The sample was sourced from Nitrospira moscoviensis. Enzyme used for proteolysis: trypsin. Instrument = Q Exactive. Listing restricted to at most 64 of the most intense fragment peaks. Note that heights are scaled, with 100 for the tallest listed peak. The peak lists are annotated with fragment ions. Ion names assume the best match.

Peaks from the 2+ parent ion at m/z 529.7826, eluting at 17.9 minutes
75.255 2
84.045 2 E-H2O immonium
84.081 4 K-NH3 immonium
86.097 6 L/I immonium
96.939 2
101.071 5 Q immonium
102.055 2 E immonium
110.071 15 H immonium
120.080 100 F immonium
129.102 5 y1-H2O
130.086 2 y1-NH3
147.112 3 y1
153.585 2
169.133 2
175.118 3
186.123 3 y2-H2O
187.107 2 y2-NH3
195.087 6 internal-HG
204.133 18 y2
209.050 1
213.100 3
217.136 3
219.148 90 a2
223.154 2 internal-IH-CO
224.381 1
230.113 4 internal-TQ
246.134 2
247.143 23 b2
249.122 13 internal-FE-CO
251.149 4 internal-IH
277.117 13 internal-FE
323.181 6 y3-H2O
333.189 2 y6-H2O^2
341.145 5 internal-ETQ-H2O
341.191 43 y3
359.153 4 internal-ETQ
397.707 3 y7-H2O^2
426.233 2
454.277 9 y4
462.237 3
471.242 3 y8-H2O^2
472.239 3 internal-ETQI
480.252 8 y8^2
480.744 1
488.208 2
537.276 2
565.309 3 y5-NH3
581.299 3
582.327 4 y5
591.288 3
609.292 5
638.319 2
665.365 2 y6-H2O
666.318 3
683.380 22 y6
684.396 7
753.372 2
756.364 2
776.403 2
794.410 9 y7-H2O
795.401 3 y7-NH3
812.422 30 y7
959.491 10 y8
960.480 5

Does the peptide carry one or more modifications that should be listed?
None to report.

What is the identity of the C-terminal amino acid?
It is lysine (K).

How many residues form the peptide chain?
Residues: 9.

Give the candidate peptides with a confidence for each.
VFETQIHGK
How sure: 0.99

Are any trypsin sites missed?
None.